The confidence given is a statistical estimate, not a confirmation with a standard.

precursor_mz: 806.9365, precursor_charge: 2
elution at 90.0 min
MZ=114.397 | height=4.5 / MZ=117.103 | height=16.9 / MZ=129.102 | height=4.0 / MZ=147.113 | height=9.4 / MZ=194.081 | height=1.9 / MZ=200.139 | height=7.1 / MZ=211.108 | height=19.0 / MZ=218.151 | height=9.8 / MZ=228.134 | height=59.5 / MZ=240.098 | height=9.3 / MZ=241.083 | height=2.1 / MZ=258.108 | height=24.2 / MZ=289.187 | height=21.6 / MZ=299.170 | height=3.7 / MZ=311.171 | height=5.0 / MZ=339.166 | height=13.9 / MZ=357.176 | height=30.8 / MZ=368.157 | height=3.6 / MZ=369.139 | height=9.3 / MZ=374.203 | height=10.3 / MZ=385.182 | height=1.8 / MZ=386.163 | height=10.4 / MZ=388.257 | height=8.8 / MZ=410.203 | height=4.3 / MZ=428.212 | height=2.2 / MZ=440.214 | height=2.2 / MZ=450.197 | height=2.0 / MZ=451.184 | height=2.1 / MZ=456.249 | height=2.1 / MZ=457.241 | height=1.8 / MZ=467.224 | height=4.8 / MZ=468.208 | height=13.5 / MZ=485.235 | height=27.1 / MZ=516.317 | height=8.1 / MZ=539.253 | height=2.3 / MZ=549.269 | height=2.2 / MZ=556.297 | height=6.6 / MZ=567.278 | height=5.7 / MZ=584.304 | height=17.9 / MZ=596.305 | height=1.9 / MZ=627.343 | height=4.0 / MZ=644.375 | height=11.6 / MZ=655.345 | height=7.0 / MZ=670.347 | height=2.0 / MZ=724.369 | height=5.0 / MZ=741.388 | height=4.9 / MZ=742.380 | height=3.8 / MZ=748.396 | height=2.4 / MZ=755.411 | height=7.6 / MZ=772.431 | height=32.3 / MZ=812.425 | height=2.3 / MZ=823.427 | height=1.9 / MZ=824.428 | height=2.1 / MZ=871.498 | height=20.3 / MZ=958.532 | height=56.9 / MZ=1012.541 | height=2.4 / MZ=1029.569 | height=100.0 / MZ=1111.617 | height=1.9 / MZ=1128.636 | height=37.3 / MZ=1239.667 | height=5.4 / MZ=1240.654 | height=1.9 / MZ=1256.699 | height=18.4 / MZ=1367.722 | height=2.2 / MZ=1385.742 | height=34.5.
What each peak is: y1+ = 147.113; y2+ = 218.151; y3+ = 289.187; y4+ = 388.257; y5+ = 516.317; y6+ = 644.375; y7+ = 772.431; y8+ = 871.498; y9+ = 958.532; y10+ = 1029.569; y11+ = 1128.636; y12+ = 1256.699; y13+ = 1385.742; b2+ = 228.134; b3+ = 357.176; b4+ = 485.235; b5+ = 584.304; b6+ = 655.345; b7+ = 742.380; y1-H2O+ = 129.102; y6-NH3+ = 627.343; y7-NH3+ = 755.411; y10-NH3+ = 1012.541; y11-NH3+ = 1111.617; y12-NH3+ = 1239.667; y13-H2O+ = 1367.722; y14-H2O++ = 748.396; b2-NH3+ = 211.108; b3-H2O+ = 339.166; b4-H2O+ = 467.224; b4-NH3+ = 468.208; b5-NH3+ = 567.278; b7-H2O+ = 724.369; b8-H2O+ = 823.427; a2+ = 200.139; a4+ = 457.241; int QE-H2O = 240.098; int QE = 258.108; int QVA = 299.170; int QEQ-H2O = 368.157; int QQQ = 385.182; int QEQ = 386.163; int EQVA = 428.212; y12-NH3+ isotope = 1240.654
Top hit: VQEQVASVQQQVAAK
Match probability: 99%
Modifications: none; Elemental formula: C68H117N21O24; Calculated mass: 1611.8580 Da; Precursor error: +0.3 ppm; Cleavages seen: 13 of 14; Order taken from the database: V1-Q2

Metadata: Digestion was done with trypsin. Precursors were fragmented using HCD; instrument: Q Exactive.